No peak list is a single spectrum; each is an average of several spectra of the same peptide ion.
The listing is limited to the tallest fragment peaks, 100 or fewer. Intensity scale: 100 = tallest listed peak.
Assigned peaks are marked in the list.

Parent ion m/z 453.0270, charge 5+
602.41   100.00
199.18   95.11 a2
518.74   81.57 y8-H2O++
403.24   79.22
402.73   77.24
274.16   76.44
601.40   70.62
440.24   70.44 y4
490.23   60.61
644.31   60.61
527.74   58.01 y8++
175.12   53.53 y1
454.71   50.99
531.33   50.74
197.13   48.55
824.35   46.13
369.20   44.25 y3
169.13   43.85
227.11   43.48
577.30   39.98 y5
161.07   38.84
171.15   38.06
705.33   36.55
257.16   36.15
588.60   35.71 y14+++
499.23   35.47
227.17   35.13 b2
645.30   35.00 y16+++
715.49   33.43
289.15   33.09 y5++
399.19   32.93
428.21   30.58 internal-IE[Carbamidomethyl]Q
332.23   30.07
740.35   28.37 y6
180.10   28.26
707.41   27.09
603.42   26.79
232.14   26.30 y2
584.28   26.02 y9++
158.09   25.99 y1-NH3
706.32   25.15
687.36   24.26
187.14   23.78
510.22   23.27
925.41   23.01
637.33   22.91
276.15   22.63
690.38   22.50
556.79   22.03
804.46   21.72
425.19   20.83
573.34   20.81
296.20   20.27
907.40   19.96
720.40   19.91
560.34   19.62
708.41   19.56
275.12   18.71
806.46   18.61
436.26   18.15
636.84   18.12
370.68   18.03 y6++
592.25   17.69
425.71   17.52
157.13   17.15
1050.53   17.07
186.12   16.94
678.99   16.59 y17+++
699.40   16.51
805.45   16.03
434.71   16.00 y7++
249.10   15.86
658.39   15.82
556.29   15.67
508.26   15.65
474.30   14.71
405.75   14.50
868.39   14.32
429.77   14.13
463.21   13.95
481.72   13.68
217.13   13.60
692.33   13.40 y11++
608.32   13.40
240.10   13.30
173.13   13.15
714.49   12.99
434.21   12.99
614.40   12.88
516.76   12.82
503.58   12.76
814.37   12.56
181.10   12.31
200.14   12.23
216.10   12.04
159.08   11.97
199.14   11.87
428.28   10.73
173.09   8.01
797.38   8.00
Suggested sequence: LLTGIHNEDTIE[Carbamidomethyl]QYHAHGR - uncertain, 60% / LLTGIHNED[Carbamidomethyl]TIEQYHAHGR - outside chance, 15% / LLTGIH[Carbamidomethyl]NEDTIEQYHAHGR - outside chance, 15% / [Carbamidomethyl]-LLTGIHNEDTIEQYHAHGR - outside chance, 5%
The peaks do not settle the modification site.
Source protein: Argininosuccinate synthase (argG, P0A6E4)
Protein positions: 307-325

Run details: Source organism: Escherichia coli. Which fragmentation method? HCD.